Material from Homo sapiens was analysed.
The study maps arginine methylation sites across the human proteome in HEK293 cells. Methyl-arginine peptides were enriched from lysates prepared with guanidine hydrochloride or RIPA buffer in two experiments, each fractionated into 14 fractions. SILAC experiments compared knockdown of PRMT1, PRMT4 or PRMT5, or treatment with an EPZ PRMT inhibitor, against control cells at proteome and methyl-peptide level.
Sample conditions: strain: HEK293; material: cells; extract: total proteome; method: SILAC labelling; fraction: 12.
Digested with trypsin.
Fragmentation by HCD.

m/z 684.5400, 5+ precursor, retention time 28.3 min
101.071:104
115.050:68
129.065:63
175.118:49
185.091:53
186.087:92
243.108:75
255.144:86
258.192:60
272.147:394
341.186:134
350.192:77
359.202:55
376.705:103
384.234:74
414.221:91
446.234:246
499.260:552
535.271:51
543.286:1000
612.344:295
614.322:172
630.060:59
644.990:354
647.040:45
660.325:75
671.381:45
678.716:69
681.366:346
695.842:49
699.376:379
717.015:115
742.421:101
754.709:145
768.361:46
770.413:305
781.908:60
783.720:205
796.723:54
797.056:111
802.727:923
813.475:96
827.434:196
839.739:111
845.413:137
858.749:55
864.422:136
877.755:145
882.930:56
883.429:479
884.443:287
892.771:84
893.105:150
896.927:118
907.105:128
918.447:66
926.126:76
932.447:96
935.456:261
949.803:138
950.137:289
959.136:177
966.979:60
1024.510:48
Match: RVQDLSAGGQGSLTDSGPERRPEGPGAQAPSSPR via the M+1 peak, 0.90
Modifications: none | Formula: C139H229N49O52 | Stretches of unproven order: R1-Q3, T14-D15, S16-E19, R20-E23, G24-A27, S32-P33
Fragment annotation:
101.071:104 immonium Q
115.050:68 internal GG
129.065:63 internal AG
175.118:49 y(1)
185.091:53 internal PS
186.087:92 internal GQ
243.108:75 internal GGQ
255.144:86 y(2)-NH3
258.192:60 unknown
272.147:394 y(5)++
341.186:134 b(6)-H2O++
350.192:77 b(6)++
359.202:55 y(3)
376.705:103 b(7)-H2O++
384.234:74 b(3)
414.221:91 b(8)++
446.234:246 y(4)
499.260:552 b(4)
535.271:51 b(11)++
543.286:1000 y(5)
612.344:295 b(5)
614.322:172 y(6)
630.060:59 unknown
644.990:354 y(19)+++
647.040:45 unknown
660.325:75 unknown
671.381:45 a(6)
678.716:69 unknown
681.366:346 b(6)-H2O
695.842:49 unknown
699.376:379 b(6)
717.015:115 y(21)+++
742.421:101 a(7)
754.709:145 y(22)+++
768.361:46 unknown
770.413:305 b(7)
781.908:60 y(15)++
783.720:205 y(23)+++
796.723:54 unknown
797.056:111 unknown
802.727:923 y(24)+++
813.475:96 unknown
827.434:196 b(8)
839.739:111 unknown
845.413:137 y(25)+++
858.749:55 unknown
864.422:136 y(26)+++
877.755:145 unknown
882.930:56 unknown
883.429:479 y(27)+++
884.443:287 unknown
892.771:84 b(27)+++
893.105:150 b(27)+++ M+1
896.927:118 unknown
907.105:128 y(28)+++
918.447:66 unknown
926.126:76 unknown
932.447:96 unknown
935.456:261 b(28)+++
949.803:138 unknown
950.137:289 unknown
959.136:177 b(29)+++
966.979:60 y(19)++
1024.510:48 y(11)